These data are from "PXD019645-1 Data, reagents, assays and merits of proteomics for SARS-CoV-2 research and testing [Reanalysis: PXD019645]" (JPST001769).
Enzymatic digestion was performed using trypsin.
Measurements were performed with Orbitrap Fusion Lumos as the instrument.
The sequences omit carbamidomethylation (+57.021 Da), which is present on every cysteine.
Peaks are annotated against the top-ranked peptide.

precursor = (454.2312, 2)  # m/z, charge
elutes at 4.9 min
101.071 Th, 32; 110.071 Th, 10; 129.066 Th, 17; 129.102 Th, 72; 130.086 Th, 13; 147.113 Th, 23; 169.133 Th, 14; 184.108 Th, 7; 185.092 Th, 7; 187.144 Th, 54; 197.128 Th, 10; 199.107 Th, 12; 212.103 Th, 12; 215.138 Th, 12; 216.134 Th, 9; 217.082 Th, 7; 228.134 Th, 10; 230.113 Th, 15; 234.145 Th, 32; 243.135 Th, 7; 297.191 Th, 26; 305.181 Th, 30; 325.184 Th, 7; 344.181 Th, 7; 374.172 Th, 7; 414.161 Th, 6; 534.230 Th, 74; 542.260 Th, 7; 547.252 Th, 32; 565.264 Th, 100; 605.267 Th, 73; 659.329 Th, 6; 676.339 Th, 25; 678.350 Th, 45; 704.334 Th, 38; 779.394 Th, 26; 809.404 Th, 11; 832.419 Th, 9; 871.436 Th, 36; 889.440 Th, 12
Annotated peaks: 147.113 is y1, 234.145 is y2, 305.181 is y3, 565.264 is y5, 678.350 is y6, 779.394 is y7, 129.066 is b2, 230.113 is b3, 129.102 is y1-H2O, 130.086 is y1-NH3, 216.134 is y2-H2O, 547.252 is y5-H2O, 832.419 is y8-H2O, 212.103 is b3-H2O, 325.184 is b4-H2O, 101.071 is a2, 187.144 is TI-CO internal, 197.128 is TI-H2O internal, 215.138 is TI internal, 243.135 is IE internal, 344.181 is TIE internal, 374.172 is IEM internal
Leading candidate: GATIEMASK
Estimated probability: 99%
Other contenders: nothing close
Mods: none; Precursor error: -0.2 ppm; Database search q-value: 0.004; Precursor neutral mass: 906.448 Da